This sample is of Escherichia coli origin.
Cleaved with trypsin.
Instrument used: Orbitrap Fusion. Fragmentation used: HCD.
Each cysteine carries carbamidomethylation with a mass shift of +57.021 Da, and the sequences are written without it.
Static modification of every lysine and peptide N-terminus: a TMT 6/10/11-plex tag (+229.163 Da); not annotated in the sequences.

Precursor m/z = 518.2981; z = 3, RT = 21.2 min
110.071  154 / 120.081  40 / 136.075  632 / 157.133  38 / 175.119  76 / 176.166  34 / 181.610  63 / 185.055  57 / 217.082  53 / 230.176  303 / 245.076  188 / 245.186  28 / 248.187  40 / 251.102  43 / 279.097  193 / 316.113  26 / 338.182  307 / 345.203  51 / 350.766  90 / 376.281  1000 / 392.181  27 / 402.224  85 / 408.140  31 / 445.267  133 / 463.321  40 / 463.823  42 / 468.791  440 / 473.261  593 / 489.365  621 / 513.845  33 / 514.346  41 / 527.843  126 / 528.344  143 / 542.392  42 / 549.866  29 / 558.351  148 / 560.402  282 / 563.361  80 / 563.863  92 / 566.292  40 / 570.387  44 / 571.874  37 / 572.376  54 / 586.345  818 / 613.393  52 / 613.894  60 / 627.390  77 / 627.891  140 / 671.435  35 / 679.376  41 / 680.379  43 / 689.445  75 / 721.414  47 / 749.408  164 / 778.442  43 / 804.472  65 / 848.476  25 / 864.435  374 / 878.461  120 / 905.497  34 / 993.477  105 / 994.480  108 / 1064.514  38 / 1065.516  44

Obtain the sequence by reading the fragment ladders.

The 3+ precursor ion, m/z 518.2981, has neutral mass 1551.872 Da.

We read the y series from the C-terminus, starting from water plus a proton (19.018):
y1 376.281: +357.263 = K(+229.16)
y2 489.365: +113.084 = L/I
y3 560.402: +71.037 = A
y4 689.445: +129.043 = E
y5 804.472: +115.027 = D
MH+ minus the last y ion: 748.41 = a stretch of undetermined residues

The b ions, taken from the N-terminus, build up from a proton (1.007):
b1 345.203: +344.196 = D with the terminal +229.16
b2 402.224: +57.021 = G
b3 473.261: +71.037 = A
b4 586.345: +113.084 = L/I
b5 749.408: +163.063 = Y
b6 864.435: +115.027 = D
b7 993.477: +129.042 = E
b8 1064.514: +71.037 = A
Interval from the last b ion to the full peptide (MH+ less H2O): 470.36 = a gap, perhaps K(+229.16) + L/I

Answer: the peptide is DGALYDEALK, with calculated mass 1551.855 Da. The ladders do not distinguish L from I.

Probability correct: 99%
Ions assigned:
- 376.281: y1
- 586.345: b4
- 136.075: imm(Y)
- 489.365: y2
- 473.261: b3
- 864.435: b6
- 560.402: y3
- 749.408: b5
- 558.351: a4
- 445.267: a3
- 994.480: b7+i
- 993.477: b7
- 402.224: b2
- 689.445: y4
- 804.472: y5
- 345.203: b1
- 721.414: a5
- 1065.516: b8+i
- 542.392: y3-H2O
- 1064.514: b8
- 671.435: y4-H2O
- 245.186: y2^2